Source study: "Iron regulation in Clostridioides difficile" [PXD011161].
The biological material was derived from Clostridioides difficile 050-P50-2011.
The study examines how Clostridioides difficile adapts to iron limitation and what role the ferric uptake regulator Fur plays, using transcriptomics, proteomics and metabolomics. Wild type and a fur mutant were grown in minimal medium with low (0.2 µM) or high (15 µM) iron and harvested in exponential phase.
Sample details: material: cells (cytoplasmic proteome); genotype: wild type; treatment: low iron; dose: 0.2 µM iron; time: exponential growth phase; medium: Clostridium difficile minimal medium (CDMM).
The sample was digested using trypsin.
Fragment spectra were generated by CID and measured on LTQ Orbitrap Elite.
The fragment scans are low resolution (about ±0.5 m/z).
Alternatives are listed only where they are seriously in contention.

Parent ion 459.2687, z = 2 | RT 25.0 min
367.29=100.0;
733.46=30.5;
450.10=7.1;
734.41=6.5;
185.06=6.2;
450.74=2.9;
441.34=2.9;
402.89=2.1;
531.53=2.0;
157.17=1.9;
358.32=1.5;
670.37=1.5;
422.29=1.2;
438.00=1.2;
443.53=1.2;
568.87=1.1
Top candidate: IAPTISTSK - very likely
Modifications: none; Elemental formula: C40H72N10O14; Intensity explained: 86%; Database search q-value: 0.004; Observed mass: 916.523 Da
Peak labels: y7+ at 733.46 | y7++ at 367.29 | y8++ +A at 402.89 | b2+ +IA at 185.06 | y7+ isotope at 734.41